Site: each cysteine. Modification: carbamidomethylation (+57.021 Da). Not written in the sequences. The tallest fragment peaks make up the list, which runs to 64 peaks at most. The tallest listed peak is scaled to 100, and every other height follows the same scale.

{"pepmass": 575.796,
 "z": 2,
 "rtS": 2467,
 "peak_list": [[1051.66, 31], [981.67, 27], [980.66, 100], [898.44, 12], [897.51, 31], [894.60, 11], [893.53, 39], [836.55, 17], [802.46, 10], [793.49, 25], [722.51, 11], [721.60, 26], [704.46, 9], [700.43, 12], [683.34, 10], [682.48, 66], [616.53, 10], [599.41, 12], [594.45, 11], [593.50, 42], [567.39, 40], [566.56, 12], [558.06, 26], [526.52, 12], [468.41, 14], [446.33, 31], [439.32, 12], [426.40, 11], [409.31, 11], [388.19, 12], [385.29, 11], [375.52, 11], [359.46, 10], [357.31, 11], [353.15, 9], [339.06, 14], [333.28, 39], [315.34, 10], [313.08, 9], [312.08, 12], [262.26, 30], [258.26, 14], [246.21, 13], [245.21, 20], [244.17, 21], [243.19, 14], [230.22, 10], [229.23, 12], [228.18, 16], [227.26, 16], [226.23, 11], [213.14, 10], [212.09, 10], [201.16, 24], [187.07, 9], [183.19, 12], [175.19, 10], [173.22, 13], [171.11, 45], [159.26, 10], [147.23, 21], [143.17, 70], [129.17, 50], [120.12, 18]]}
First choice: VASGDQFIASR, secure
PTMs: none | Elemental formula: C49H79N15O17 | Calculated mass: 1149.5778 Da | Cleavages seen: 10 of 10 | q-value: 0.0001 | From protein: adenosylhomocysteine nucleosidase (DR_1451, Q9RUD6) | Taxon: Deinococcus radiodurans
Assigned peaks: 120.12 F immonium, 143.17 a2, 171.11 b2, 175.19 y1, 258.26 b3, 262.26 y2, 315.34 b4, 333.28 y3, 446.33 y4, 526.52 y10²⁺, 593.50 y5, 594.45 y5 13C, 704.46 y6-NH3, 721.60 y6, 722.51 y6 13C, 836.55 y7, 893.53 y8, 894.60 y8 13C, 980.66 y9, 981.67 y9 13C, 1051.66 y10

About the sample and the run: Digestion: trypsin. Peptide fragmentation: HCD. Fragments were measured at unit resolution, so match them within 0.5 m/z.